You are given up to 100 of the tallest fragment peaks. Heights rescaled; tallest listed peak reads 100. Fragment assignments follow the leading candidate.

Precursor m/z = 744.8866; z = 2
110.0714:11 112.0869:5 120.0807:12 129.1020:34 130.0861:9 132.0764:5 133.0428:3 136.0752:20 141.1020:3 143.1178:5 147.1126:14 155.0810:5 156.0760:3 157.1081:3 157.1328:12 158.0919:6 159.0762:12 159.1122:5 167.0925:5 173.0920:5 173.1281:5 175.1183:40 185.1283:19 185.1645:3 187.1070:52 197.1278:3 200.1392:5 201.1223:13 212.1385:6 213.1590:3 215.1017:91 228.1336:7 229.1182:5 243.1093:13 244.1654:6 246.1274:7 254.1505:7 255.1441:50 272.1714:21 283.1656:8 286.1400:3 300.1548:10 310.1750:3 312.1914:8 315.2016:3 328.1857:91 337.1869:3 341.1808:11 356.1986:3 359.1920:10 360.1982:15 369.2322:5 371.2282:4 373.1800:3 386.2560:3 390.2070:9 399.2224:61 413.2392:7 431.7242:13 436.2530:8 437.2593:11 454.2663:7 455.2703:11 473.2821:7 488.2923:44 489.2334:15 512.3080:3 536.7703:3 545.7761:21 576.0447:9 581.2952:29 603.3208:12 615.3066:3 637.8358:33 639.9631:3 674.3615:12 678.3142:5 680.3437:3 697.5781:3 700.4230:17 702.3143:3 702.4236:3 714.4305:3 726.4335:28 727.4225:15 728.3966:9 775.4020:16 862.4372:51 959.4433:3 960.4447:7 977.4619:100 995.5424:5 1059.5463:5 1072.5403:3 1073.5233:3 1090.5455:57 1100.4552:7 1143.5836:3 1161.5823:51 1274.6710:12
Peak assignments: 112.09 -> R-NH3 immonium, 155.08 -> int(TA-H2O), 157.11 -> y1-H2O, 157.13 -> int(LA-CO), 158.09 -> y1-NH3, 173.09 -> int(TA), 175.12 -> y1, 185.13 -> int(LA), 185.16 -> int(VL-CO), 187.11 -> a2, 201.12 -> int(ID-CO), 213.16 -> int(VL), 215.10 -> b2, 229.12 -> int(ID), 300.15 -> int(AID), 310.18 -> b3-H2O, 328.19 -> b3, 360.20 -> y4, 371.23 -> a4, 399.22 -> b4, 413.24 -> int(LAID), 431.72 -> y9^2, 488.29 -> y5, 489.23 -> y10^2, 512.31 -> b5, 536.77 -> y11-H2O^2, 545.78 -> y11^2, 581.30 -> y12^2, 603.32 -> y6, 637.84 -> y13^2, 674.36 -> y7, 775.40 -> y8, 862.44 -> y9, 959.44 -> y10-H2O, 977.46 -> y10, 1072.54 -> y11-H2O, 1073.52 -> y11-NH3, 1090.55 -> y11, 1161.58 -> y12, 1274.67 -> y13
First choice: DVLAIDSTADKGGAR (0.99)
Theoretical neutral mass: 1487.7580 Da | Mass error: +0.4 ppm | Protein's organism: Phaeodactylum tricornutum | Observed mass: 1487.759 Da | Order taken from the database: D1-V2, G12-A14

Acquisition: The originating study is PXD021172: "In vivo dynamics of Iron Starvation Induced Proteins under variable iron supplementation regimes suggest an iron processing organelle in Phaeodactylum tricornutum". Species sampled: Phaeodactylum tricornutum. Experimental condition: material: cells. Proteins were subjected to digestion with trypsin. Recorded on Q Exactive Plus.